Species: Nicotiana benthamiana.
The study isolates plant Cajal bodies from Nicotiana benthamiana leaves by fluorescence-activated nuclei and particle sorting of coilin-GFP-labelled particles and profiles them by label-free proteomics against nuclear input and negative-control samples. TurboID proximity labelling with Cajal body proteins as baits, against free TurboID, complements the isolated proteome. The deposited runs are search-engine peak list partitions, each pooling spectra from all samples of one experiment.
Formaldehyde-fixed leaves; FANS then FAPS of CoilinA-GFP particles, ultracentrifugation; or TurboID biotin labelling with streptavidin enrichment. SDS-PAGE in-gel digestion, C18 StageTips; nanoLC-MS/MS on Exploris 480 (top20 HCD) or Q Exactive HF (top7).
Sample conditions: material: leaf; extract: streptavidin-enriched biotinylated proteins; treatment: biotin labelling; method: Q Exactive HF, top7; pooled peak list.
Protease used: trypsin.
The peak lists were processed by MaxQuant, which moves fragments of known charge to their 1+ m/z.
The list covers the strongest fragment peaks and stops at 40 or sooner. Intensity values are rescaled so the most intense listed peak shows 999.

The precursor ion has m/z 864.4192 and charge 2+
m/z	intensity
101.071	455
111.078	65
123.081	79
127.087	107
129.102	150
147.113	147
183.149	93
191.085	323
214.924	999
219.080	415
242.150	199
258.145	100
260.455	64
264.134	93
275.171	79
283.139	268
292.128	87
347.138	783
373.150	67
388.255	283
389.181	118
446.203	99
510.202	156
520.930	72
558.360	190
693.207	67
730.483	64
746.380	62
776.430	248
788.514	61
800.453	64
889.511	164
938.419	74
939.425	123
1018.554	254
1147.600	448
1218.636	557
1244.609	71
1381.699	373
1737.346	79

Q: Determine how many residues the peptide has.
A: Length: 14 residues.

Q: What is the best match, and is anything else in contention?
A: M(+15.99)AQYAEELW(+31.99)GLLQK
ID confidence: highly likely, 90%

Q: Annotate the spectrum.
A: 101.071 Q immonium, 129.102 y1-H2O, 147.113 y1, 191.085 a2, 219.080 b2, 242.150 LQ internal, 258.145 y2-NH3, 264.134 QY-CO internal, 275.171 y2, 283.139 b3-CH4SO, 292.128 QY internal, 347.138 b3, 388.255 y3, 389.181 LW(+31.99)G internal, 446.203 b4-CH4SO, 510.202 b4, 558.360 y5, 746.380 y12-H2O++, 776.430 y6, 889.511 y7, 1018.554 y8, 1147.600 y9, 1218.636 y10, 1381.699 y11

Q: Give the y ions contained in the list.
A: y1, y2, y3, y5, y6, y7, y8, y9, y10 and y11.

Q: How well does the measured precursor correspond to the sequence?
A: Error in ppm: +0.1 (calculated m/z 864.4191).

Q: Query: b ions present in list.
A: b2, b3 and b4.

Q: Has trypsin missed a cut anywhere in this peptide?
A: None were missed.